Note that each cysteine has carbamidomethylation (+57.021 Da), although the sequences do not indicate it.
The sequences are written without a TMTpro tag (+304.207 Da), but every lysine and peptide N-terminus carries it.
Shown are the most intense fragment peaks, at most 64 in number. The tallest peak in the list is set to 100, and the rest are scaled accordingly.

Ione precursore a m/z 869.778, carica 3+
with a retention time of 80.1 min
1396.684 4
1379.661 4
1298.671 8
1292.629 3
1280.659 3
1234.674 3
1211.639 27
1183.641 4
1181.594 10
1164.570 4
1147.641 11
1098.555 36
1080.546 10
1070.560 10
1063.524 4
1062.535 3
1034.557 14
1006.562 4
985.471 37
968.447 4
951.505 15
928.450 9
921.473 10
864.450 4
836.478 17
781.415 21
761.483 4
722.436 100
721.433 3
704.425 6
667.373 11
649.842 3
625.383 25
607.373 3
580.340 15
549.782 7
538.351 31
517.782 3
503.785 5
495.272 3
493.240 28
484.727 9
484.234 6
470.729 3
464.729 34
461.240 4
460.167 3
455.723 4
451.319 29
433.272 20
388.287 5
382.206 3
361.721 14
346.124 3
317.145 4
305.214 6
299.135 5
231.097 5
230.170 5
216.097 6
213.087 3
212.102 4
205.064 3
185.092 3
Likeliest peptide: QFSNM(ox)GLLSQTEDNPSSK, confident
Calculated mass: 2606.3143 Da; Share of listed intensity explained: 81%; From protein: Trinucleotide repeat-containing gene 6B protein (TNRC6B, Q9UPQ9); Location: 1065-1082; Measured neutral mass: 2606.312 Da; Order not shown by the fragments: none
Annotation: {"y1": 451.319, "y2": 538.351, "y3": 625.383, "y4": 722.436, "y4++": 361.721, "y5": 836.478, "y6": 951.505, "y7": 1080.546, "y8": 1181.594, "y10": 1396.684, "b1": 433.272, "b2": 580.340, "b3": 667.373, "b4": 781.415, "b5": 928.450, "b6": 985.471, "b7": 1098.555, "b8": 1211.639, "b9": 1298.671, "y3-H2O": 607.373, "y4-H2O": 704.425, "y7-H2O": 1062.535, "y7-NH3": 1063.524, "y8-NH3": 1164.570, "y9-NH3": 1292.629, "y10-NH3": 1379.661, "b5-CH4SO": 864.450, "b6-CH4SO": 921.473, "b6-NH3": 968.447, "b7-CH4SO": 1034.557, "b8-CH4SO": 1147.641, "b9-CH4SO": 1234.674, "b9-H2O": 1280.659, "a7": 1070.560, "a8": 1183.641, "int(PS)": 185.092, "int(M(ox)G)": 205.064, "int(NP)": 212.102, "int(TE-H2O)": 213.087, "int(SQ)": 216.097, "int(TE)": 231.097, "int(NPS)": 299.135, "int(SQT)": 317.145, "int(TED)": 346.124, "int(TEDN)": 460.167, "tag ion": 305.214}

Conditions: Material from Homo sapiens was analysed. Recorded for this sample: strain: GSC456; material: glioblastoma stem cells; health: glioblastoma; fraction: 04. Proteolytic enzyme: trypsin. Run on Orbitrap Fusion Lumos, fragmented with HCD.